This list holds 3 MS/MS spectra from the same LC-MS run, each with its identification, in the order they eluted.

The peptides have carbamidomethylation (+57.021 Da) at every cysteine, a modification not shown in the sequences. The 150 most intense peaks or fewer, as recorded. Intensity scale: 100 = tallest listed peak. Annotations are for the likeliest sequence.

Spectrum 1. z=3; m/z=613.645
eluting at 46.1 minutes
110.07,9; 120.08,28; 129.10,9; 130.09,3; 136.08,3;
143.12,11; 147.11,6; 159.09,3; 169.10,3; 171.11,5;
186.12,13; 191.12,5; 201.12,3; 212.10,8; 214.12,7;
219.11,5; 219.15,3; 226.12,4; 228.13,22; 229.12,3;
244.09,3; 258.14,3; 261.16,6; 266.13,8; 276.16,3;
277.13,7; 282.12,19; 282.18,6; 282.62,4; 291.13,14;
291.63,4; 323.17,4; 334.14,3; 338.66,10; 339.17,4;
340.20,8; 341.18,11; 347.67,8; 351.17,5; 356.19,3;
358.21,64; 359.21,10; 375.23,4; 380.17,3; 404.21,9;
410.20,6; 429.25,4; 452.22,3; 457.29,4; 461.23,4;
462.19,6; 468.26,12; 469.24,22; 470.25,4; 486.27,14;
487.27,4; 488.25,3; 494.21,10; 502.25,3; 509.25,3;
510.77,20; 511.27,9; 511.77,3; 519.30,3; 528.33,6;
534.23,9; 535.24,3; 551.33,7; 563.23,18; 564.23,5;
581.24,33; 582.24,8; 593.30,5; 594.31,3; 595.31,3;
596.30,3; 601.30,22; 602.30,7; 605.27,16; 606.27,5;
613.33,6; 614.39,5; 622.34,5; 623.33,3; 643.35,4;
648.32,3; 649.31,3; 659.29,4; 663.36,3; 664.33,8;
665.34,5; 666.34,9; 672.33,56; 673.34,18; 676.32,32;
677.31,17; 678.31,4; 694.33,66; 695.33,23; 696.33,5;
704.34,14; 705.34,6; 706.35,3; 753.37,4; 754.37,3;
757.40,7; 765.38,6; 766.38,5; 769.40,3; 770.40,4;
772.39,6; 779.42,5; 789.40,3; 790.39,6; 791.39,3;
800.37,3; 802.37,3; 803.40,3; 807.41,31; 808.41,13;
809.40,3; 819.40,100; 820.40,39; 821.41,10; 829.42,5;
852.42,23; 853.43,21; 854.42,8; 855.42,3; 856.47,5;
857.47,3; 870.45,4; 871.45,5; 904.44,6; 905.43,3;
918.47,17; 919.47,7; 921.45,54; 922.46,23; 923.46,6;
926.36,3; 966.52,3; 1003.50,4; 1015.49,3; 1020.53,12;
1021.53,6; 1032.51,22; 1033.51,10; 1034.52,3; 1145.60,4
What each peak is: 147.11: y1 +K; 261.16: y2 +N; 358.21: y3 +P; 486.27: y4 +Q; 601.30: y5 +D; 672.33: y6 +A; 819.40: y7 +F; 410.20: y7++; 918.47: y8 +V; 1032.51: y9 +N; 1145.60: y10 +L; 266.13: b2 +HQ; 380.17: b3 +N; 494.21: b4 +N; 581.24: b5 +S; 291.13: b5++; 694.33: b6 +L; 347.67: b6++; 807.41: b7 +L; 404.21: b7++; 921.45: b8 +N; 461.23: b8++; 1020.53: b9 +V; 510.77: b9++; 129.10: y1-H2O; 130.09: y1-NH3; 340.20: y3-H2O; 341.18: y3-NH3; 468.26: y4-H2O; 469.24: y4-NH3; 802.37: y7-NH3; 1015.49: y9-NH3; 563.23: b5-H2O; 282.12: b5-H2O++; 676.32: b6-H2O; 338.66: b6-H2O++; 789.40: b7-H2O; 790.39: b7-NH3; 904.44: b8-NH3; 452.22: b8-H2O++; 1003.50: b9-NH3; 502.25: b9-NH3++; 666.34: a6; 779.42: a7; 186.12: int. NV-CO; 191.12: int. FA-CO; 201.12: int. SL; 212.10: int. PN; 214.12: int. NV; 219.11: int. FA; 226.12: int. QP; 228.13: int. LN; 244.09: int. DQ; 334.14: int. FAD; 110.07: Imm-H; 120.08: Imm-F; 282.62: b5-H2O++ M+1; 291.63: b5++ M+1; 339.17: b6-H2O++ M+1; 359.21: y3 M+1; 470.25: y4-NH3 M+1; 487.27: y4 M+1; 511.27: b9++ M+1; 511.77: b9++ M+2; 582.24: b5 M+1; 602.30: y5 M+1; 673.34: y6 M+1; 695.33: b6 M+1; 696.33: b6 M+2; 791.39: b7-NH3 M+1; 808.41: b7 M+1; 820.40: y7 M+1; 821.41: y7 M+2; 905.43: b8-NH3 M+1; 919.47: y8 M+1; 922.46: b8 M+1; 923.46: b8 M+2; 1021.53: b9 M+1; 1033.51: y9 M+1; 1034.52: y9 M+2
Candidate peptides: {"HQNNSLLNVFADQPNK": "99%"}
Matched intensity: 75%
Protein's organism: Homo sapiens

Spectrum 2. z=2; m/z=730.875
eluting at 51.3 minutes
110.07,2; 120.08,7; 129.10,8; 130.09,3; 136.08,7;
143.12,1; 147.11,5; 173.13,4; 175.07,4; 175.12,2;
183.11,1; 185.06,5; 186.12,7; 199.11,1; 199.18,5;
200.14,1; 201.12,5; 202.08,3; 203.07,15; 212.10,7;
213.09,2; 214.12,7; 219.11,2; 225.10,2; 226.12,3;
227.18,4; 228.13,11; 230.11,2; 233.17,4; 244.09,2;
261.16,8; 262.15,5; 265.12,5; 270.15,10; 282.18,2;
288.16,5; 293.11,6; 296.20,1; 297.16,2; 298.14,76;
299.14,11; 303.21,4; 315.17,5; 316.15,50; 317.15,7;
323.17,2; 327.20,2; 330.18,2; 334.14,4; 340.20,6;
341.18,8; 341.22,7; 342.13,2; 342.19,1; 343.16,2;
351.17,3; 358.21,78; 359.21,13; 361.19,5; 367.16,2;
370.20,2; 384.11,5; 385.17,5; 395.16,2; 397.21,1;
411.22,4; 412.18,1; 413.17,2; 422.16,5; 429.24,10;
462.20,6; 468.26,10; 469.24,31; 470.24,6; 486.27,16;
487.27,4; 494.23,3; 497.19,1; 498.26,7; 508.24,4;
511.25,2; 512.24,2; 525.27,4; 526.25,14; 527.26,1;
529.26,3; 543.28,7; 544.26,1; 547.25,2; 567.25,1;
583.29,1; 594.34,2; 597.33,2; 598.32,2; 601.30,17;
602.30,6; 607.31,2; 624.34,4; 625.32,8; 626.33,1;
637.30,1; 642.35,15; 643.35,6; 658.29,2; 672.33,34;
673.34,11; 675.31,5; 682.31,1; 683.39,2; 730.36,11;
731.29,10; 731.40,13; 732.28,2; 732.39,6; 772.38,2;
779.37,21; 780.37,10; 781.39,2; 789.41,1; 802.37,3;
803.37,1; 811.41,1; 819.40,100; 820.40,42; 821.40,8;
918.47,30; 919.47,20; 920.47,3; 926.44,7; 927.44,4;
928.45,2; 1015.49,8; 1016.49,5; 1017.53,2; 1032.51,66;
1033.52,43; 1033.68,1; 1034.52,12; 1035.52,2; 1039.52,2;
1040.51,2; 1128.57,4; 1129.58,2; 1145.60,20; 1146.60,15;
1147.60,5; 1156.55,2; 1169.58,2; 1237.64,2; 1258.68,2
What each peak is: 147.11: y1 +K; 261.16: y2 +N; 358.21: y3 +P; 486.27: y4 +Q; 601.30: y5 +D; 672.33: y6 +A; 819.40: y7 +F; 918.47: y8 +V; 1032.51: y9 +N; 1145.60: y10 +L; 1258.68: y11 +L; 203.07: b2 +N[Deamidated]S; 316.15: b3 +L; 429.24: b4 +L; 543.28: b5 +N; 642.35: b6 +V; 789.41: b7 +F; 129.10: y1-H2O; 130.09: y1-NH3; 340.20: y3-H2O; 341.18: y3-NH3; 468.26: y4-H2O; 469.24: y4-NH3; 583.29: y5-H2O; 802.37: y7-NH3; 1015.49: y9-NH3; 1128.57: y10-NH3; 185.06: b2-H2O; 298.14: b3-H2O; 411.22: b4-H2O; 525.27: b5-H2O; 526.25: b5-NH3; 624.34: b6-H2O; 625.32: b6-NH3; 175.07: a2; 288.16: a3; 173.13: int. SL-CO; 183.11: int. SL-H2O; 186.12: int. NV-CO; 199.18: int. LL-CO; 200.14: int. LN-CO; 201.12: int. SL; 212.10: int. PN; 214.12: int. NV; 219.11: int. FA; 226.12: int. QP; 227.18: int. LL; 228.13: int. LN; 244.09: int. DQ; 327.20: int. LNV; 334.14: int. FAD; 341.22: int. LLN; 361.19: int. NVF; 412.18: int. ADQP; 462.20: int. FADQ; 120.08: Imm-F; 299.14: b3-H2O M+1; 317.15: b3 M+1; 342.19: y3-NH3 M+1; 359.21: y3 M+1; 470.24: y4-NH3 M+1; 487.27: y4 M+1; 527.26: b5-NH3 M+1; 602.30: y5 M+1; 643.35: b6 M+1; 673.34: y6 M+1; 820.40: y7 M+1; 821.40: y7 M+2; 919.47: y8 M+1; 920.47: y8 M+2; 1016.49: y9-NH3 M+1; 1033.52: y9 M+1; 1034.52: y9 M+2; 1035.52: y9 M+3; 1129.58: y10-NH3 M+1; 1146.60: y10 M+1; 1147.60: y10 M+2
Candidate peptides: {"N[Deamidated]SLLNVFADQPNK": "99%"}
Matched intensity: 80%
Protein's organism: Homo sapiens

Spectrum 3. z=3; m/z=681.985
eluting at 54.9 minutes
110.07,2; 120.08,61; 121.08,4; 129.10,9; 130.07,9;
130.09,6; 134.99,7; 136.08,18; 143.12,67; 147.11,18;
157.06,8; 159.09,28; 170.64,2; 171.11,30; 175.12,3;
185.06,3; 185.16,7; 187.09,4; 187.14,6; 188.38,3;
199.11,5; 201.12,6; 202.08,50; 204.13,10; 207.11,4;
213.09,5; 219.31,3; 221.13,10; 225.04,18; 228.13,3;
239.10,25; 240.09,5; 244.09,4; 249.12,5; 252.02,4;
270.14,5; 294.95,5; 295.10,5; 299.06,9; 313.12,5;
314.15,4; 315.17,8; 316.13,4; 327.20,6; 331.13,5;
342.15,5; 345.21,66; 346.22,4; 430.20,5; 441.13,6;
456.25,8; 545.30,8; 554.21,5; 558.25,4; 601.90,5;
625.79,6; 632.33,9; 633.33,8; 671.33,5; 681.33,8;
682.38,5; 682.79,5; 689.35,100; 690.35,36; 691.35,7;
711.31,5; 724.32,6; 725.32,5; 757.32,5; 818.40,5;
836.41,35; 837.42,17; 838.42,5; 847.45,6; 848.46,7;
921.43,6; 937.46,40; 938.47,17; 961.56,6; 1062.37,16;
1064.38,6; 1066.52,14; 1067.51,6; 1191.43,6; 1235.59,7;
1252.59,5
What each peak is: 147.11: y1 +K; 345.21: y3 +PT; 545.30: y5 +AE; 632.33: y6 +S; 689.35: y7 +G; 836.41: y8 +F; 937.46: y9 +T; 1066.52: y10 +E; 1252.59: y11 +W; 202.08: b2 +SN; 315.17: b3 +I; 430.20: b4 +D; 558.25: b5 +Q; 129.10: y1-H2O; 130.09: y1-NH3; 327.20: y3-H2O; 456.25: y4-H2O; 671.33: y7-H2O; 818.40: y8-H2O; 185.06: b2-NH3; 171.11: int. PT-CO; 199.11: int. PT; 221.13: int. TF-CO; 228.13: int. NI; 244.09: int. DQ; 249.12: int. TF; 313.12: int. DQS-H2O; 316.13: int. WE; 331.13: int. DQS; 120.08: Imm-F; 159.09: Imm-W; 121.08: Imm-F M+1; 346.22: y3 M+1; 690.35: y7 M+1; 837.42: y8 M+1; 838.42: y8 M+2; 938.47: y9 M+1; 1067.51: y10 M+1
Candidate peptides: {"SNIDQSFWETFGSAEPTK": "99%"}
Matched intensity: 63%
Protein's organism: Homo sapiens

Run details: Sample source (organism): Homo sapiens. Fragment ions were generated by HCD.